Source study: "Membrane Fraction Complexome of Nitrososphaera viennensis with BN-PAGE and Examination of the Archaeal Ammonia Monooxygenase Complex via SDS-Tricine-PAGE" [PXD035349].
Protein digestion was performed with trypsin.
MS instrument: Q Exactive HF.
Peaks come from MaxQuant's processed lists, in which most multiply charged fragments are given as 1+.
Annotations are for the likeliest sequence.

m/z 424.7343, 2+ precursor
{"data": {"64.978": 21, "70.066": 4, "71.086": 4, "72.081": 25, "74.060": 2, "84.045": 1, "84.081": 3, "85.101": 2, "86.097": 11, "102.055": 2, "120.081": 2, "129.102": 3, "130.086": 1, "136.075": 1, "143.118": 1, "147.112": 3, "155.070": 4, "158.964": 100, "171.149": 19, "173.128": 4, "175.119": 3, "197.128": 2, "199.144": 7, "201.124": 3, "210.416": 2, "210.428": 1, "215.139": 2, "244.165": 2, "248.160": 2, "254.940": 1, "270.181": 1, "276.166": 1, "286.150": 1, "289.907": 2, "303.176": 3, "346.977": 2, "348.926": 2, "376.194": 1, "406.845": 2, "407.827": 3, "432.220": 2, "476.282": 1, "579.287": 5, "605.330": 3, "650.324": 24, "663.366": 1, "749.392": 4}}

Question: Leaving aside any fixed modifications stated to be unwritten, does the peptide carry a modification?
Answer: No reportable modification.

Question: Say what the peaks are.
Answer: y1 175.119; y2 303.176; y3 432.220; y4 579.287; y5 650.324; y6 749.392; b2 199.144; b3 270.181; y2-17 286.150; a2 171.149; imm. V 72.081; imm. E-18 84.045; imm. E 102.055; imm. F 120.081

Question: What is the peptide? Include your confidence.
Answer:
  VVAFEQR, 99%

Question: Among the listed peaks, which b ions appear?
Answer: b2 and b3.

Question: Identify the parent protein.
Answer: Uncharacterized protein (NVIE_025590, A0A060HJW7), residues 44 to 50.

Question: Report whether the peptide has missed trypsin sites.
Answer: The peptide contains none.